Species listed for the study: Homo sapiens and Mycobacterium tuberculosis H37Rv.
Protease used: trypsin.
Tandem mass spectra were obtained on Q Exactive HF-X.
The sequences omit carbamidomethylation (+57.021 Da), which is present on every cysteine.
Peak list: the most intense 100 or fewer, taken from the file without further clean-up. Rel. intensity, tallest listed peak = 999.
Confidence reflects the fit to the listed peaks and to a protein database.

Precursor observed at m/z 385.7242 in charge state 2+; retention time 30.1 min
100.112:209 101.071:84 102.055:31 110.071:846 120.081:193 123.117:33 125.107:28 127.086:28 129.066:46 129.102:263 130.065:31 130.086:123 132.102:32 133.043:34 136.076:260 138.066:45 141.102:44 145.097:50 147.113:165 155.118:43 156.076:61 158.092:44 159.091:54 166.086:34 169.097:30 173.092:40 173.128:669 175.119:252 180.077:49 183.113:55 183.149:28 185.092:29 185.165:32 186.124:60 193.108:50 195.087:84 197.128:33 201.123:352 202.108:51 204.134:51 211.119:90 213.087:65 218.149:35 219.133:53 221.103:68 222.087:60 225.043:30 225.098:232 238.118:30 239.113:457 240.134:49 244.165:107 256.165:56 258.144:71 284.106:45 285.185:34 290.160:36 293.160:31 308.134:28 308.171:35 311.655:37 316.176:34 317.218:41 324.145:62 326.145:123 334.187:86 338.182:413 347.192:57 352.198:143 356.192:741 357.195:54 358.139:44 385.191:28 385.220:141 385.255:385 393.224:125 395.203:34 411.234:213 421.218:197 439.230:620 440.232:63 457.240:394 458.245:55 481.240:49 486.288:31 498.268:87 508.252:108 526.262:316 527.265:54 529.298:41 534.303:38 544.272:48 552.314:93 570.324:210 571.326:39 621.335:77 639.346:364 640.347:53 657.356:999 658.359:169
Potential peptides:
  ISLTHSL (confident, 99%)
Mods: none
Elemental formula: C34H59N9O11
Precursor mass error: +0.6 ppm
Share of listed intensity explained: 58%
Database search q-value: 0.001
Protein: Complement C3 (C3, Q2UVX4)
Position in protein: 281-287
Precursor neutral mass: 769.434 Da
Cleavage: one end was not made by the enzyme
Residues the ladder does not order: none
Peaks accounted for: Imm-H at 110.07, y1 at 132.10, a2 at 173.13, b2-18 at 183.11, b2 at 201.12, int(TH-28) at 211.12, y2 at 219.13, int(TH-18) at 221.10, int(HS) at 225.10, int(TH) at 239.11, int(THS-18) at 308.13, int(THS) at 326.15, int(LTH-18) at 334.19, y3-18 at 338.18, int(LTH) at 352.20, y3 at 356.19, y3 13C at 357.20, y4-18 at 439.23, y4-18 13C at 440.23, y4 at 457.24, y4 13C at 458.25, b5-18 at 534.30, b5 at 552.31, y5 at 570.32, y5 13C at 571.33, b6-18 at 621.34, b6 at 639.35, b6 13C at 640.35, y6 at 657.36, y6 13C at 658.36